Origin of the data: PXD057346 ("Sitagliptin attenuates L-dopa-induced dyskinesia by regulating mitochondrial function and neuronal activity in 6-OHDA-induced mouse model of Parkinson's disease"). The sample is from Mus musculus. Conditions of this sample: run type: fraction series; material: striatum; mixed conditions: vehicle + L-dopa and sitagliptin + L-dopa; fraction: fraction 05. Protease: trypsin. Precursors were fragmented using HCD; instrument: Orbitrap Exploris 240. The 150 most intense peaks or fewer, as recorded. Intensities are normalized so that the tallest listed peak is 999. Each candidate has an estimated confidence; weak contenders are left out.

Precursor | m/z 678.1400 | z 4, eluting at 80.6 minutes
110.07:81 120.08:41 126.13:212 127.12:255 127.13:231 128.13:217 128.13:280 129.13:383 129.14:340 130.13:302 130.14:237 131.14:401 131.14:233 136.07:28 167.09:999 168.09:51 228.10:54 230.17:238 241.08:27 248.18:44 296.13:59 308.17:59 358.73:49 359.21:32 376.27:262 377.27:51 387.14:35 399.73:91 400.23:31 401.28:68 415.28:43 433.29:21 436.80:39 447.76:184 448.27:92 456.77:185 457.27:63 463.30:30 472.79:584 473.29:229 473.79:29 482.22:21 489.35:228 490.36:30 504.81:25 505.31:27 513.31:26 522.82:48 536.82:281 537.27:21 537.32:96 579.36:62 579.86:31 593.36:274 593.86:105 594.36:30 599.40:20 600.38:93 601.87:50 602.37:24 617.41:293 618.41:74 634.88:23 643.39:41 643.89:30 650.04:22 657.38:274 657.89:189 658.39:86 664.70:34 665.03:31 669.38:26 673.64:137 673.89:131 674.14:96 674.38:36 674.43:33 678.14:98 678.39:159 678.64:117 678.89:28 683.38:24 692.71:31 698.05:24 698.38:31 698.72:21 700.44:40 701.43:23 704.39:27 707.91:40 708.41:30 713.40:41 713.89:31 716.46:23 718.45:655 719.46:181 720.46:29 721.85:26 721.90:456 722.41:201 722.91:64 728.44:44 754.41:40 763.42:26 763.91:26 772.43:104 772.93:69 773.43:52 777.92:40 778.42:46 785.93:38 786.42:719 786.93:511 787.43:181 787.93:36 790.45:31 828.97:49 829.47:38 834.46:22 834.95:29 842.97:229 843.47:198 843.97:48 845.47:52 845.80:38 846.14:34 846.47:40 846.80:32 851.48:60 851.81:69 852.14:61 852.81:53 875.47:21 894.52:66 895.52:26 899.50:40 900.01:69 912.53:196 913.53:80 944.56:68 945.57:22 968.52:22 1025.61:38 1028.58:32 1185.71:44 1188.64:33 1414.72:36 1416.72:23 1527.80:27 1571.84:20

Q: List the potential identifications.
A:
1. [TMT6plex]-EK[TMT6plex]IDQLQEELLH[Carbamidomethyl]TQLK[TMT6plex] 90%

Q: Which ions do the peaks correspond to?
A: immonium H at 110.07 | reporter ion at 126.13 | reporter ion at 127.12 | reporter ion at 127.13 | reporter ion at 128.13 | reporter ion at 128.13 | reporter ion at 129.13 | reporter ion at 129.14 | reporter ion at 130.13 | reporter ion at 130.14 | reporter ion at 131.14 | reporter ion at 131.14 | intact tag at 230.17 | internal H[Carbamidomethyl]T at 296.13 | internal LH[Carbamidomethyl] at 308.17 | b2 2+ at 358.73 | b1 at 359.21 | y1 at 376.27 | y1 isotope at 377.27 | internal QEE at 387.14 | b3 2+ at 415.28 | y5-H2O 2+ at 447.76 | y5-H2O 2+ isotope at 448.27 | y5 2+ at 456.77 | y5 2+ isotope at 457.27 | b4 2+ at 472.79 | b4 2+ isotope at 473.29 | b4 2+ 2nd isotope at 473.79 | y2 at 489.35 | y2 isotope at 490.36 | y6 2+ at 513.31 | b5 2+ at 536.82 | internal LH[Carbamidomethyl]TQ at 537.27 | b5 2+ isotope at 537.32 | b6 2+ at 593.36 | b6 2+ isotope at 593.86 | b6 2+ 2nd isotope at 594.36 | y3-H2O at 599.40 | y3-NH3 at 600.38 | y3 at 617.41 | y3 isotope at 618.41 | b7 2+ at 657.38 | b7 2+ isotope at 657.89 | b7 2+ 2nd isotope at 658.39 | b12 3+ at 664.70 | b12 3+ isotope at 665.03 | precursor-H2O 4+ at 673.64 | precursor-NH3 4+ at 673.89 | precursor-NH3 4+ isotope at 674.14 | precursor-NH3 4+ 2nd isotope at 674.38 | precursor 4+ at 678.14 | precursor 4+ isotope at 678.39 | precursor 4+ 2nd isotope at 678.64 | precursor 4+ 3rd isotope at 678.89 | y4-H2O at 700.44 | y4-NH3 at 701.43 | b8-NH3 2+ at 713.40 | b8-NH3 2+ isotope at 713.89 | b2 at 716.46 | y4 at 718.45 | y4 isotope at 719.46 | y4 2nd isotope at 720.46 | b8 2+ at 721.90 | b8 2+ isotope at 722.41 | b8 2+ 2nd isotope at 722.91 | y10-NH3 2+ at 754.41 | b9-NH3 2+ at 777.92 | b9-NH3 2+ isotope at 778.42 | b9 2+ at 786.42 | b9 2+ isotope at 786.93 | b9 2+ 2nd isotope at 787.43 | b9 2+ 3rd isotope at 787.93 | b10 2+ at 842.97 | b10 2+ isotope at 843.47 | b10 2+ 2nd isotope at 843.97 | y5-H2O at 894.52 | y5-H2O isotope at 895.52 | b11 2+ at 899.50 | b11 2+ isotope at 900.01 | y5 at 912.53 | y5 isotope at 913.53 | b4 at 944.56 | b4 isotope at 945.57 | y6 at 1025.61 | b6 at 1185.71 | b9 at 1571.84

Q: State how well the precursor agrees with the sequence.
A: Against the calculated m/z of 678.1493, the error is -13.7 ppm.

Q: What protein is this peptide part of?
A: Dynamin-like GTPase OPA1, mitochondrial (Opa1, P58281), residues 213 to 228 (shared; other genes: 1).

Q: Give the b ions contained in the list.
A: b1, b2, b3, b4, b5, b6, b7, b8, b9, b10, b11 and b12.

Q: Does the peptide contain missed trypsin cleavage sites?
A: Yes; the enzyme missed 1, after K2.